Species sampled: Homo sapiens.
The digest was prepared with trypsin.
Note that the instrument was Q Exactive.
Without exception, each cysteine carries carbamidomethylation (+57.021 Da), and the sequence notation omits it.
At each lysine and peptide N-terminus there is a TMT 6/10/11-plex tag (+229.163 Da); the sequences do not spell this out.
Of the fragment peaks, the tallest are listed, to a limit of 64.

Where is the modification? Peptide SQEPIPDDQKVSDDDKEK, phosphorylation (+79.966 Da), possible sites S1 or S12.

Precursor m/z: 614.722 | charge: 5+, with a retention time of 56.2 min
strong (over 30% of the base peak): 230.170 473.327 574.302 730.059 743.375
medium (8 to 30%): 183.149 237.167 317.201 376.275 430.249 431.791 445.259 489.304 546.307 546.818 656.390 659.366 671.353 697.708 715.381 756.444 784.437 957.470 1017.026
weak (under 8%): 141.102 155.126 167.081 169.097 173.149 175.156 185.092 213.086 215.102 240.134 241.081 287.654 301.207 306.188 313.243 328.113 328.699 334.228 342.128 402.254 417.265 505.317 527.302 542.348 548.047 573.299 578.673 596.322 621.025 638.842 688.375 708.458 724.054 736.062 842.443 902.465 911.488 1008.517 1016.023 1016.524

The modified residue is S12: SQEPIPDDQKVS[Phospho]DDDKEK. The observation of b2 at 445.259, b3 at 574.302 and b4 at 671.353 is consistent with S12 and inconsistent with S1.

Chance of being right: 0.99
Fragment annotation:
tag ion	230.170
b1	317.201
internal-PDD	328.113
y1	376.275
a2	417.265
y3²⁺	431.791
b2	445.259
y4²⁺	489.304
y2	505.317
a3	546.307
y5²⁺	546.818
b3	574.302
y7-H3PO4²⁺	638.842
b4	671.353
y8-H3PO4²⁺	688.375
a5	756.444
b5	784.437